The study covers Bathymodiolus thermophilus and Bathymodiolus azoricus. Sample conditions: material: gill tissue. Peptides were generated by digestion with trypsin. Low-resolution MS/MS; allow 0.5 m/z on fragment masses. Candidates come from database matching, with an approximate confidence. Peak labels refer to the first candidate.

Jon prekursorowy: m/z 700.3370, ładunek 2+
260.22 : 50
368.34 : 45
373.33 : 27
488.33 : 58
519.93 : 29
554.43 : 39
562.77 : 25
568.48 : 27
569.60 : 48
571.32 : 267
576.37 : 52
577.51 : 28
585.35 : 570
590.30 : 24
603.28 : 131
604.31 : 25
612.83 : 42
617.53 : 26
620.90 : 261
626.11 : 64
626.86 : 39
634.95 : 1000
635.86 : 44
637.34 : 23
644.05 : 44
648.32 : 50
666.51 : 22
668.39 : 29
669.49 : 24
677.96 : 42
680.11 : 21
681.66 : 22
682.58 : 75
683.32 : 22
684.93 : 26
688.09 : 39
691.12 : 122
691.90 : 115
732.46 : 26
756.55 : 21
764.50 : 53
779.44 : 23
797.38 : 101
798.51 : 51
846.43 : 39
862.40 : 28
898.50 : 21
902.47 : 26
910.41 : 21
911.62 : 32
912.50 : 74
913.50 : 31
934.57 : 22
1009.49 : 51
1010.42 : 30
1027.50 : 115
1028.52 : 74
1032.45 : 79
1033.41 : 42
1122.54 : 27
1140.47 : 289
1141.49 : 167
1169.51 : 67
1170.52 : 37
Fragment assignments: y3 = 368.34, y4 = 554.43, y5 = 668.39, y6 = 797.38, y7 = 912.50, y8 = 1027.50, y9 = 1140.47, b2 = 260.22, b3 = 373.33, b4 = 488.33, b5 = 603.28, b6 = 732.46, b7 = 846.43, b8 = 1032.45, b9 = 1169.51, y6-H2O = 779.44, y8-H2O = 1009.49, y9-H2O = 1122.54, b9++ or b5-H2O = 585.35, y10++ or b10++ = 634.95, precursor-H2O++ = 691.12, b5 isotope = 604.31, y6 isotope = 798.51, y7 isotope = 913.50, y8 isotope = 1028.52, b8 isotope = 1033.41, y9 isotope = 1141.49, b9 isotope = 1170.52
Rank 1: MKLDDENWHVL (99%)
Intensity explained: 66% | Measured neutral mass: 1398.659 Da | Termini: one end was not made by the enzyme | Residues the ladder does not order: M1-K2, V10-L11